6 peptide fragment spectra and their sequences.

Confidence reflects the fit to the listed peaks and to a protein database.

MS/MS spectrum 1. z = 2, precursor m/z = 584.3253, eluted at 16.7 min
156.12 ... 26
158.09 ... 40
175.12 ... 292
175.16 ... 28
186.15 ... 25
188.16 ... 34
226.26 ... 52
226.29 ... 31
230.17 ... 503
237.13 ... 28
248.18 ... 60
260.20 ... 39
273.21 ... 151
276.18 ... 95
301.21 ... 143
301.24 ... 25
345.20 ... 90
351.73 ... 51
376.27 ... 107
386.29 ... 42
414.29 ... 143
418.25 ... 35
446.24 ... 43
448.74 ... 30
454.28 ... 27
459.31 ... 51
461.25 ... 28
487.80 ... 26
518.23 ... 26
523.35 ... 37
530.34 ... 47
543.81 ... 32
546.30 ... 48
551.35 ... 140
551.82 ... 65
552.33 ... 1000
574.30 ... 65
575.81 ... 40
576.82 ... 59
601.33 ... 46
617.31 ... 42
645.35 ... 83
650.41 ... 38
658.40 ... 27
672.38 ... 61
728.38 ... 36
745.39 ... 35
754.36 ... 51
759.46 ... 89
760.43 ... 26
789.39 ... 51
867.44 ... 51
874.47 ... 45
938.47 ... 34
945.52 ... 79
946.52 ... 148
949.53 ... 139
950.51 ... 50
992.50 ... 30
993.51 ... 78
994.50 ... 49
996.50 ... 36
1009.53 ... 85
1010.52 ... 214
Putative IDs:
  (+229.16)-ALHVNNDR, probability 99%
Ions assigned:
156.12 ... 26 ?
158.09 ... 40 y1-NH3
175.12 ... 292 y1
175.16 ... 28 ?
186.15 ... 25 ?
188.16 ... 34 ?
226.26 ... 52 ?
226.29 ... 31 ?
230.17 ... 503 whole tag
237.13 ... 28 ?
248.18 ... 60 ?
260.20 ... 39 ?
273.21 ... 151 a1
276.18 ... 95 ?
301.21 ... 143 b1
301.24 ... 25 ?
345.20 ... 90 ?
351.73 ... 51 ?
376.27 ... 107 ?
386.29 ... 42 a2
414.29 ... 143 b2
418.25 ... 35 ?
446.24 ... 43 ?
448.74 ... 30 ?
454.28 ... 27 ?
459.31 ... 51 ?
461.25 ... 28 ?
487.80 ... 26 ?
518.23 ... 26 y4
523.35 ... 37 a3
530.34 ... 47 ?
543.81 ... 32 ?
546.30 ... 48 ?
551.35 ... 140 b3
551.82 ... 65 ?
552.33 ... 1000 ?
574.30 ... 65 ?
575.81 ... 40 precursor-NH3++
576.82 ... 59 ?
601.33 ... 46 ?
617.31 ... 42 y5
645.35 ... 83 ?
650.41 ... 38 b4
658.40 ... 27 ?
672.38 ... 61 ?
728.38 ... 36 ?
745.39 ... 35 ?
754.36 ... 51 y6
759.46 ... 89 ?
760.43 ... 26 ?
789.39 ... 51 ?
867.44 ... 51 y7
874.47 ... 45 ?
938.47 ... 34 ?
945.52 ... 79 ?
946.52 ... 148 ?
949.53 ... 139 ?
950.51 ... 50 ?
992.50 ... 30 ?
993.51 ... 78 b7
994.50 ... 49 ?
996.50 ... 36 ?
1009.53 ... 85 ?
1010.52 ... 214 ?

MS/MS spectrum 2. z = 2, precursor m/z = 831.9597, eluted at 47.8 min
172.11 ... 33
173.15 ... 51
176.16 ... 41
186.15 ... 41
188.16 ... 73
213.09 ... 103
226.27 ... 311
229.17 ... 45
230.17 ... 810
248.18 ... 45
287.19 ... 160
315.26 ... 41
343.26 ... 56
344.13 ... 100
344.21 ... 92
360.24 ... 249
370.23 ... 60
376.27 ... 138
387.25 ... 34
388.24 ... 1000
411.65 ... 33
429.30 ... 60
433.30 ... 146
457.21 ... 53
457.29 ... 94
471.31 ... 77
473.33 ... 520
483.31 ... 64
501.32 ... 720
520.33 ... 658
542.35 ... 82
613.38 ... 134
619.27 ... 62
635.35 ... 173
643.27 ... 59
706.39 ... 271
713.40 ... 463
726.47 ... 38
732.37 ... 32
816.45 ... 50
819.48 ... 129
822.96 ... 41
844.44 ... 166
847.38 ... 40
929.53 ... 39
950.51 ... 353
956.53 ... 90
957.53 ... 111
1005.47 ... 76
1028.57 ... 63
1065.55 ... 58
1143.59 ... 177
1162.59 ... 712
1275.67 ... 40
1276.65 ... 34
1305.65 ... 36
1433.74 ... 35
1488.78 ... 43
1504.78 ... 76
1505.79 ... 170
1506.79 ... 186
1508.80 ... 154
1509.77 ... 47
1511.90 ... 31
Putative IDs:
  (+229.16)-GTIPDMIADSGK(+229.16), probability 99%
Ions assigned:
172.11 ... 33 ?
173.15 ... 51 ?
176.16 ... 41 ?
186.15 ... 41 ?
188.16 ... 73 ?
213.09 ... 103 int. PD
226.27 ... 311 ?
229.17 ... 45 ?
230.17 ... 810 whole tag
248.18 ... 45 ?
287.19 ... 160 b1
315.26 ... 41 ?
343.26 ... 56 ?
344.13 ... 100 int. PDM
344.21 ... 92 ?
360.24 ... 249 a2
370.23 ... 60 b2-H2O
376.27 ... 138 y1
387.25 ... 34 ?
388.24 ... 1000 b2
411.65 ... 33 ?
429.30 ... 60 ?
433.30 ... 146 y2
457.21 ... 53 int. IPDM
457.29 ... 94 ?
471.31 ... 77 ?
473.33 ... 520 a3
483.31 ... 64 b3-H2O
501.32 ... 720 b3
520.33 ... 658 y3
542.35 ... 82 ?
613.38 ... 134 ?
619.27 ... 62 ?
635.35 ... 173 y4
643.27 ... 59 int. PDMIAD
706.39 ... 271 y5
713.40 ... 463 b5
726.47 ... 38 ?
732.37 ... 32 ?
816.45 ... 50 a6
819.48 ... 129 y6
822.96 ... 41 precursor-H2O++
844.44 ... 166 b6
847.38 ... 40 ?
929.53 ... 39 a7
950.51 ... 353 y7
956.53 ... 90 ?
957.53 ... 111 b7
1005.47 ... 76 ?
1028.57 ... 63 b8
1065.55 ... 58 y8
1143.59 ... 177 b9
1162.59 ... 712 y9
1275.67 ... 40 y10
1276.65 ... 34 ?
1305.65 ... 36 ?
1433.74 ... 35 ?
1488.78 ... 43 ?
1504.78 ... 76 ?
1505.79 ... 170 ?
1506.79 ... 186 ?
1508.80 ... 154 ?
1509.77 ... 47 ?
1511.90 ... 31 ?

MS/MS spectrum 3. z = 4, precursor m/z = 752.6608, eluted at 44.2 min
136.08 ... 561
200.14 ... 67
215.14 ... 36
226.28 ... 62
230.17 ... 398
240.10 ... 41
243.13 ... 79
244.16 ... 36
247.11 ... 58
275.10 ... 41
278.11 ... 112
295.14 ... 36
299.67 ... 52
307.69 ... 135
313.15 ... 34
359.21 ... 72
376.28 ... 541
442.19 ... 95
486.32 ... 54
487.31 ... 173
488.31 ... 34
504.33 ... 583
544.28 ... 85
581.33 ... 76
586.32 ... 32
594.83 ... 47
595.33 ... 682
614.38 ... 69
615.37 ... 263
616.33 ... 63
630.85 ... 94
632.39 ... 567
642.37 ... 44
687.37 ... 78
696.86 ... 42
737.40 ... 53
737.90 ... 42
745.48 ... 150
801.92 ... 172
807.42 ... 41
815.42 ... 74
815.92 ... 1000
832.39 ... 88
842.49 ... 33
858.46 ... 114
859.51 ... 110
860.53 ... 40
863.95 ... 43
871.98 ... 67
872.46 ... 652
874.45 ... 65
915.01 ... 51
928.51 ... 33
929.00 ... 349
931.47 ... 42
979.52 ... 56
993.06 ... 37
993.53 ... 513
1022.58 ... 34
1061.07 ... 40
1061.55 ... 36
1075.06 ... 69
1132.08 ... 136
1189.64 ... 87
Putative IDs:
  (+229.16)-EQESEK(+229.16)PSQELLEYNIQQK(+229.16), probability 99%
Ions assigned:
136.08 ... 561 immonium Y
200.14 ... 67 ?
215.14 ... 36 int. EL-CO
226.28 ... 62 ?
230.17 ... 398 whole tag
240.10 ... 41 ?
243.13 ... 79 int. EL
244.16 ... 36 y2-NH3++
247.11 ... 58 ?
275.10 ... 41 ?
278.11 ... 112 int. YN
295.14 ... 36 int. PSQ-H2O
299.67 ... 52 ?
307.69 ... 135 ?
313.15 ... 34 int. PSQ
359.21 ... 72 b1
376.28 ... 541 y1
442.19 ... 95 int. PSQE
486.32 ... 54 y2-H2O
487.31 ... 173 y2-NH3
488.31 ... 34 ?
504.33 ... 583 y2
544.28 ... 85 ?
581.33 ... 76 ?
586.32 ... 32 b6-H2O++
594.83 ... 47 ?
595.33 ... 682 b6++
614.38 ... 69 y3-H2O
615.37 ... 263 y3-NH3
616.33 ... 63 ?
630.85 ... 94 ?
632.39 ... 567 y3
642.37 ... 44 ?
687.37 ... 78 b8++
696.86 ... 42 ?
737.40 ... 53 ?
737.90 ... 42 ?
745.48 ... 150 y4
801.92 ... 172 ?
807.42 ... 41 ?
815.42 ... 74 ?
815.92 ... 1000 b10++
832.39 ... 88 b5
842.49 ... 33 y5-NH3
858.46 ... 114 ?
859.51 ... 110 ?
860.53 ... 40 ?
863.95 ... 43 b11-NH3++
871.98 ... 67 ?
872.46 ... 652 b11++
874.45 ... 65 ?
915.01 ... 51 ?
928.51 ... 33 ?
929.00 ... 349 b12++
931.47 ... 42 ?
979.52 ... 56 ?
993.06 ... 37 ?
993.53 ... 513 b13++
1022.58 ... 34 y6
1061.07 ... 40 ?
1061.55 ... 36 ?
1075.06 ... 69 b14++
1132.08 ... 136 b15++
1189.64 ... 87 b6

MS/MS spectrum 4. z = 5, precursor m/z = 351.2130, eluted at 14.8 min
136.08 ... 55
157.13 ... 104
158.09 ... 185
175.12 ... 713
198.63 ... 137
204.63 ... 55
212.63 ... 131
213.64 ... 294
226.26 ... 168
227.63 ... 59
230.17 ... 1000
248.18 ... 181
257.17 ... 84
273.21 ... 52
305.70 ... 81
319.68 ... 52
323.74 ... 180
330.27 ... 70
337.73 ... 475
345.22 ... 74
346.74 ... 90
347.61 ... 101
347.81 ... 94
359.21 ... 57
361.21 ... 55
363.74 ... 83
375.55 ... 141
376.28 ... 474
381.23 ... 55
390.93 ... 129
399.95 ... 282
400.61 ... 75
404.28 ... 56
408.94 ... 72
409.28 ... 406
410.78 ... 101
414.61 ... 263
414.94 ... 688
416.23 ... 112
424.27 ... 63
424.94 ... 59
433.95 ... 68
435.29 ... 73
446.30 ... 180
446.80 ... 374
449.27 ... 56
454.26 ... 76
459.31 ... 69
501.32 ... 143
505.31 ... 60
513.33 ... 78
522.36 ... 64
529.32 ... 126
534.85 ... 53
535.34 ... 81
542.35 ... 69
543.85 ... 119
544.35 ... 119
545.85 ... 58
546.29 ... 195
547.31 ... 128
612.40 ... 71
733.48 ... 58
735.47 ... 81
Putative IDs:
  (+229.16)-SHTETK(+229.16)PHK(+229.16), probability 90%
Ions assigned:
136.08 ... 55 ?
157.13 ... 104 ?
158.09 ... 185 ?
175.12 ... 713 ?
198.63 ... 137 ?
204.63 ... 55 ?
212.63 ... 131 ?
213.64 ... 294 ?
226.26 ... 168 ?
227.63 ... 59 b2++
230.17 ... 1000 whole tag
248.18 ... 181 ?
257.17 ... 84 y2++
273.21 ... 52 ?
305.70 ... 81 y3++
319.68 ... 52 ?
323.74 ... 180 ?
330.27 ... 70 ?
337.73 ... 475 ?
345.22 ... 74 ?
346.74 ... 90 ?
347.61 ... 101 precursor-H2O^5
347.81 ... 94 precursor-NH3^5
359.21 ... 57 ?
361.21 ... 55 ?
363.74 ... 83 ?
375.55 ... 141 ?
376.28 ... 474 y1
381.23 ... 55 ?
390.93 ... 129 ?
399.95 ... 282 ?
400.61 ... 75 ?
404.28 ... 56 ?
408.94 ... 72 ?
409.28 ... 406 ?
410.78 ... 101 ?
414.61 ... 263 ?
414.94 ... 688 ?
416.23 ... 112 ?
424.27 ... 63 ?
424.94 ... 59 ?
433.95 ... 68 ?
435.29 ... 73 ?
446.30 ... 180 ?
446.80 ... 374 ?
449.27 ... 56 ?
454.26 ... 76 b2
459.31 ... 69 ?
501.32 ... 143 ?
505.31 ... 60 ?
513.33 ... 78 y2
522.36 ... 64 ?
529.32 ... 126 ?
534.85 ... 53 y5++
535.34 ... 81 ?
542.35 ... 69 ?
543.85 ... 119 ?
544.35 ... 119 ?
545.85 ... 58 ?
546.29 ... 195 ?
547.31 ... 128 ?
612.40 ... 71 ?
733.48 ... 58 ?
735.47 ... 81 ?

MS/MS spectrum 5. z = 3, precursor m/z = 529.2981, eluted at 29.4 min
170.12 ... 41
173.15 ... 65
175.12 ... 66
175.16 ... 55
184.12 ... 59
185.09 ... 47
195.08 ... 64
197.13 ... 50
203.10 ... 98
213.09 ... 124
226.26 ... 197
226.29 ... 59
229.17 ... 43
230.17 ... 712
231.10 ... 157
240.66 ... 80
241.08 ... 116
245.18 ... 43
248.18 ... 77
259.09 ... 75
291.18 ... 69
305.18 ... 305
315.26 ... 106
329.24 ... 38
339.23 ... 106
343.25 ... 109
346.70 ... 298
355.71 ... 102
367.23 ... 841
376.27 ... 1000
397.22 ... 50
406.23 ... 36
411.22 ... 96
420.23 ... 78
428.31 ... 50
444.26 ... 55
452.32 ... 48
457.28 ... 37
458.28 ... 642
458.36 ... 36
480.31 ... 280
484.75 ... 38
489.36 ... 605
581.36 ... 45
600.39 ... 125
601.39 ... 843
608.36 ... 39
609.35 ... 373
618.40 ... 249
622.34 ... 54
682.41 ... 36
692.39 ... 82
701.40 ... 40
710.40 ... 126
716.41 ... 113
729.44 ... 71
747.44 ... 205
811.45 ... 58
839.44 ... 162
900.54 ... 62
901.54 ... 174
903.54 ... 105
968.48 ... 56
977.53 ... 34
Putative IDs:
  (+229.16)-HLETEEELK(+229.16), probability 99%
Ions assigned:
170.12 ... 41 ?
173.15 ... 65 ?
175.12 ... 66 ?
175.16 ... 55 ?
184.12 ... 59 b1++
185.09 ... 47 ?
195.08 ... 64 ?
197.13 ... 50 ?
203.10 ... 98 int. ET-CO
213.09 ... 124 int. ET-H2O
226.26 ... 197 ?
226.29 ... 59 ?
229.17 ... 43 ?
230.17 ... 712 whole tag
231.10 ... 157 int. ET
240.66 ... 80 b2++
241.08 ... 116 int. EE-H2O
245.18 ... 43 y2++
248.18 ... 77 ?
259.09 ... 75 int. EE
291.18 ... 69 ?
305.18 ... 305 b3++
315.26 ... 106 ?
329.24 ... 38 ?
339.23 ... 106 a1
343.25 ... 109 ?
346.70 ... 298 b4-H2O++
355.71 ... 102 b4++
367.23 ... 841 b1
376.27 ... 1000 y1
397.22 ... 50 ?
406.23 ... 36 ?
411.22 ... 96 b5-H2O++
420.23 ... 78 b5++
428.31 ... 50 ?
444.26 ... 55 ?
452.32 ... 48 a2
457.28 ... 37 ?
458.28 ... 642 ?
458.36 ... 36 ?
480.31 ... 280 b2
484.75 ... 38 b6++
489.36 ... 605 y2
581.36 ... 45 a3
600.39 ... 125 y3-H2O
601.39 ... 843 ?
608.36 ... 39 ?
609.35 ... 373 b3
618.40 ... 249 y3
622.34 ... 54 ?
682.41 ... 36 a4
692.39 ... 82 b4-H2O
701.40 ... 40 ?
710.40 ... 126 b4
716.41 ... 113 ?
729.44 ... 71 y4-H2O
747.44 ... 205 y4
811.45 ... 58 a5
839.44 ... 162 b5
900.54 ... 62 ?
901.54 ... 174 ?
903.54 ... 105 ?
968.48 ... 56 b6
977.53 ... 34 y6

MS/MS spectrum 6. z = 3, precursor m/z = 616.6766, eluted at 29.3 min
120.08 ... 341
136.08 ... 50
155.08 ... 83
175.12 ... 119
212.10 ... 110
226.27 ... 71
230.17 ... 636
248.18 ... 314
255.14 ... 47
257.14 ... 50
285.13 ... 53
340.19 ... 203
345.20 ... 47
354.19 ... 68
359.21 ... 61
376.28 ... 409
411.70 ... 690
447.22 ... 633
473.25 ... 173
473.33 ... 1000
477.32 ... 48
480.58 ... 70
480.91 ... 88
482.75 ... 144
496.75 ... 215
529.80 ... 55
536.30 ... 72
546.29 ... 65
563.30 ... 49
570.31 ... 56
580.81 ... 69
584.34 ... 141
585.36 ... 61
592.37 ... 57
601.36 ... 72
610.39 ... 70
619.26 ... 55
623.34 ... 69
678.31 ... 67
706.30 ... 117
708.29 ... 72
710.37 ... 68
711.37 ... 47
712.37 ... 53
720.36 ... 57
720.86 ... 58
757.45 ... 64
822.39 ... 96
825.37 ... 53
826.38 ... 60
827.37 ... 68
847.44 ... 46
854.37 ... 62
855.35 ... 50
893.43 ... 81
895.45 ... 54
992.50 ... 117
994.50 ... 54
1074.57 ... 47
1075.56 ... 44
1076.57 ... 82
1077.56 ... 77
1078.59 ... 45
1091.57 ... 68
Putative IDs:
  (+229.16)-ENPHDAVVFHPK(+229.16), probability 99%
Ions assigned:
120.08 ... 341 immonium F
136.08 ... 50 ?
155.08 ... 83 ?
175.12 ... 119 ?
212.10 ... 110 int. NP
226.27 ... 71 ?
230.17 ... 636 whole tag
248.18 ... 314 ?
255.14 ... 47 ?
257.14 ... 50 int. FH-CO
285.13 ... 53 int. FH
340.19 ... 203 ?
345.20 ... 47 ?
354.19 ... 68 b4++
359.21 ... 61 b1
376.28 ... 409 y1
411.70 ... 690 b5++
447.22 ... 633 b6++
473.25 ... 173 b2
473.33 ... 1000 y2
477.32 ... 48 ?
480.58 ... 70 ?
480.91 ... 88 ?
482.75 ... 144 ?
496.75 ... 215 b7++
529.80 ... 55 ?
536.30 ... 72 ?
546.29 ... 65 b8++
563.30 ... 49 ?
570.31 ... 56 b3
580.81 ... 69 ?
584.34 ... 141 ?
585.36 ... 61 ?
592.37 ... 57 ?
601.36 ... 72 ?
610.39 ... 70 y3
619.26 ... 55 ?
623.34 ... 69 ?
678.31 ... 67 ?
706.30 ... 117 ?
708.29 ... 72 ?
710.37 ... 68 ?
711.37 ... 47 ?
712.37 ... 53 ?
720.36 ... 57 ?
720.86 ... 58 ?
757.45 ... 64 y4
822.39 ... 96 b5
825.37 ... 53 ?
826.38 ... 60 ?
827.37 ... 68 ?
847.44 ... 46 ?
854.37 ... 62 ?
855.35 ... 50 ?
893.43 ... 81 b6
895.45 ... 54 ?
992.50 ... 117 b7
994.50 ... 54 ?
1074.57 ... 47 ?
1075.56 ... 44 ?
1076.57 ... 82 ?
1077.56 ... 77 ?
1078.59 ... 45 ?
1091.57 ... 68 b8

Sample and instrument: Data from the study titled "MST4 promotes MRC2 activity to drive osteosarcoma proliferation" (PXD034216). Taxonomy: Homo sapiens. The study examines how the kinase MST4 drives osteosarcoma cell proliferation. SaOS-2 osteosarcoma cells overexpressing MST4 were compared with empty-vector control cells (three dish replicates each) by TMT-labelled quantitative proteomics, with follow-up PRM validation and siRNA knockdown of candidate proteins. Conditions of this sample: strain: SaOS-2; material: osteosarcoma cells; tmt mix: MST4 overexpression and empty vector control, three replicates each. The digesting enzyme was trypsin. The peptide ions were fragmented by HCD; the mass spectrometer was Orbitrap Fusion.